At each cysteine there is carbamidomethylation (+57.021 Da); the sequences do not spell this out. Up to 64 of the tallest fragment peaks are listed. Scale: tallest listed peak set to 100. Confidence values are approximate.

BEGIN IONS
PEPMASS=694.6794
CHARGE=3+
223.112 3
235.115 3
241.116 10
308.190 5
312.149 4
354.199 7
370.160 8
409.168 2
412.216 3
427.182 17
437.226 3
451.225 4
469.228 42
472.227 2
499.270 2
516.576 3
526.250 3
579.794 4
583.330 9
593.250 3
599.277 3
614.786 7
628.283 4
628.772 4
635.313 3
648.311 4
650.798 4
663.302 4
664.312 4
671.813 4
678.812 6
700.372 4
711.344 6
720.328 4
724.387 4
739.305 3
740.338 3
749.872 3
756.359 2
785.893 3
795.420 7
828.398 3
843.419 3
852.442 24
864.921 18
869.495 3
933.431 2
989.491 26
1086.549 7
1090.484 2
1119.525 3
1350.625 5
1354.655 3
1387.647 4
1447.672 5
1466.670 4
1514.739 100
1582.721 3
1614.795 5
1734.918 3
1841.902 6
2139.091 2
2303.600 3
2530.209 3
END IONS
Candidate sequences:
#1 (+26)-VDIDVPDVDVHGPDWHLK | 0.40
#2 other | 0.60
Measured neutral mass: 2081.016 Da
Explained peaks:
mz,ion
223.112,b2-18
241.116,b2
354.199,b3
427.182,DVPD internal
437.226,WHL internal
451.225,b4-18
469.228,b4
526.250,PDVDV internal
583.330,y4
635.313,b12-18^2
795.420,y6
852.442,y7
864.921,y15^2
989.491,y8
1514.739,y13
1841.902,y16

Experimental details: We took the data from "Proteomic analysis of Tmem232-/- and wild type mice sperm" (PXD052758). organism=Mus musculus. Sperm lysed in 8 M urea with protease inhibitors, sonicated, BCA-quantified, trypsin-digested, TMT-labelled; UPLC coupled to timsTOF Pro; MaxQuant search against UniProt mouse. Proteins were proteolysed with trypsin. These spectra were measured on timsTOF Pro. Where isotope peaks gave a fragment's charge, it was converted to its singly charged m/z.